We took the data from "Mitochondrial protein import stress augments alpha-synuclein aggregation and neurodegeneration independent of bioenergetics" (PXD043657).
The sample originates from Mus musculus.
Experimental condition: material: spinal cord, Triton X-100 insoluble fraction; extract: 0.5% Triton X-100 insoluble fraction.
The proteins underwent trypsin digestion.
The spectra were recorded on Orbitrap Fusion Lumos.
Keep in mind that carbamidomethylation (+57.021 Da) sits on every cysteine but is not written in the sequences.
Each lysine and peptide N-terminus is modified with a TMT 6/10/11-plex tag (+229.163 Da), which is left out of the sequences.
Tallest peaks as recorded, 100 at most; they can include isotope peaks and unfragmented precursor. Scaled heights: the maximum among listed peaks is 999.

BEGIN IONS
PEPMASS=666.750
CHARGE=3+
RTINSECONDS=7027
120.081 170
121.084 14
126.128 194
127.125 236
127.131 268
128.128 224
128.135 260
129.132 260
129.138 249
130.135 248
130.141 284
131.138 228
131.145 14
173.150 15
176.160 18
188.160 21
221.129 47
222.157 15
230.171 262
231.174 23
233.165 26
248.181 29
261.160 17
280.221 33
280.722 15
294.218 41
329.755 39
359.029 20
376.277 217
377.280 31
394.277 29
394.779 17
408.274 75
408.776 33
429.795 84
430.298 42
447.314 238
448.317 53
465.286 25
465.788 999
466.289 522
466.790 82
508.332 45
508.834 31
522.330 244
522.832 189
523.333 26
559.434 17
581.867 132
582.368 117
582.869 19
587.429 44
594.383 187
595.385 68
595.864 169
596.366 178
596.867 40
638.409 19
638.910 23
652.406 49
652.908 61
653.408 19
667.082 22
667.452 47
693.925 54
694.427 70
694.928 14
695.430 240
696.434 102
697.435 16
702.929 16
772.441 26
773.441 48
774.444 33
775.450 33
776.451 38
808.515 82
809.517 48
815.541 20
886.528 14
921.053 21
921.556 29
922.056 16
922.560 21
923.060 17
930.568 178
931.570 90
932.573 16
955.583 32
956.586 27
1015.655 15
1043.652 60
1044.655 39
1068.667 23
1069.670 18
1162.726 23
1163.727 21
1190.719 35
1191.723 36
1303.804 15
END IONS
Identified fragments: 120.081 is Imm-F | 121.084 is Imm-F 13C | 126.128 is reporter ion | 127.125 is reporter ion | 127.131 is reporter ion | 128.128 is reporter ion | 128.135 is reporter ion | 129.132 is reporter ion | 129.138 is reporter ion | 130.135 is reporter ion | 130.141 is reporter ion | 131.138 is reporter ion | 131.145 is reporter ion | 230.171 is tag ion | 231.174 is tag ion 13C | 233.165 is internal LF-CO | 261.160 is internal LF | 294.218 is b1++ | 376.277 is y1 | 377.280 is y1 13C | 408.274 is b3++ | 408.776 is b3++ 13C | 447.314 is y2 | 448.317 is y2 13C | 465.788 is b4++ | 466.289 is b4++ 13C | 466.790 is b4++ 13C2 | 522.330 is b5++ | 522.832 is b5++ 13C | 523.333 is b5++ 13C2 | 559.434 is a1 | 587.429 is b1 | 594.383 is y3 | 595.385 is y3 13C | 595.864 is b6++ | 596.366 is b6++ 13C | 596.867 is b6++ 13C2 | 652.406 is b7++ | 652.908 is b7++ 13C | 653.408 is b7++ 13C2 | 693.925 is b8-H2O++ | 694.427 is b8-H2O++ 13C | 694.928 is b8-H2O++ 13C2 | 695.430 is y4 | 696.434 is y4 13C | 697.435 is y4 13C2 | 702.929 is b8++ | 808.515 is y5 | 809.517 is y5 13C | 815.541 is b3 | 930.568 is b4 | 931.570 is b4 13C | 932.573 is b4 13C2 | 955.583 is y6 | 956.586 is y6 13C | 1015.655 is a5 | 1043.652 is b5 | 1044.655 is b5 13C | 1068.667 is y7 | 1069.670 is y7 13C | 1162.726 is a6 | 1163.727 is a6 13C | 1190.719 is b6 | 1191.723 is b6 13C | 1303.804 is b7
Peptide: KVEDLFLTFAK (very high)
PTMs: only the fixed ones; Calculated monoisotopic mass: 1997.2170 Da; Explained intensity: 87%; Bond coverage: 9 of 10; From protein: Spectrin alpha chain, non-erythrocytic 1 (Sptan1, P16546); Location: 2088-2098; Taxon: Mus musculus